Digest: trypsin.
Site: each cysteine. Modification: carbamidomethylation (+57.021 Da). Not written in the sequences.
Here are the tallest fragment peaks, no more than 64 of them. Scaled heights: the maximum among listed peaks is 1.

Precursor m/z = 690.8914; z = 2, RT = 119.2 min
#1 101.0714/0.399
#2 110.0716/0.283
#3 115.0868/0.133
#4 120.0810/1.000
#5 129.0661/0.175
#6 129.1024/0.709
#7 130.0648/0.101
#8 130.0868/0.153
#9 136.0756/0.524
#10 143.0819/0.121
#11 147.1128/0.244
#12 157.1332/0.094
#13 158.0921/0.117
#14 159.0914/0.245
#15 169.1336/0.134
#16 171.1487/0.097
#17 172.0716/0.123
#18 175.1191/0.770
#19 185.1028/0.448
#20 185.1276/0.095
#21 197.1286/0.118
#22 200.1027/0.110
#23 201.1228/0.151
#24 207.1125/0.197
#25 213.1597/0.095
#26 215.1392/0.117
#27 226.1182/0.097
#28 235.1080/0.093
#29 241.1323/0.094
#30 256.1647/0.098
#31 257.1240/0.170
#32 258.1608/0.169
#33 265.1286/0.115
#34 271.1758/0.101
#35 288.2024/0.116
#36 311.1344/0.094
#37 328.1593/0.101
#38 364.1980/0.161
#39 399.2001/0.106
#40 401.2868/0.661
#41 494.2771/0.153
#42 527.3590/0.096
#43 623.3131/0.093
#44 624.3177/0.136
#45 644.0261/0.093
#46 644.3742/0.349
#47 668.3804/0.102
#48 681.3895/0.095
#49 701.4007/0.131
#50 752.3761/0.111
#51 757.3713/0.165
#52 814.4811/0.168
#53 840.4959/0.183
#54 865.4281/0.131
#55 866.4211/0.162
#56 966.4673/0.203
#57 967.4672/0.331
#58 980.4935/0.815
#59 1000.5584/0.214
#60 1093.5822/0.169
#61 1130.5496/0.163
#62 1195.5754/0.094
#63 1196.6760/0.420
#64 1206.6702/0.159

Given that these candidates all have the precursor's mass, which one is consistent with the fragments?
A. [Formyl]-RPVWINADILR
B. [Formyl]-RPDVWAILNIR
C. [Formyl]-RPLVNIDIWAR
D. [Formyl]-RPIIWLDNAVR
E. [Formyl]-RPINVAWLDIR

Pick A, [Formyl]-RPVWINADILR. Matching the b and y ions to the spectrum gives 11 for A, 6 for B, 4 for C, 4 for D and 6 for E.

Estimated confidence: fairly high
Matched peaks:
| m/z | ion |
|---|---|
| 980.4935 | b8 |
| 175.1191 | y1 |
| 401.2868 | y3 |
| 185.1028 | b1 |
| 1196.6760 | y10 |
| 159.0914 | imm. W |
| 1000.5584 | y8 |
| 1093.5822 | b9 |
| 814.4811 | y7 |
| 364.1980 | b3-NH3 |
| 1206.6702 | b10 |
| 701.4007 | y6 |
| 158.0921 | y1-NH3 |
| 288.2024 | y2 |
| 265.1286 | b2-NH3 |
| 271.1758 | y2-NH3 |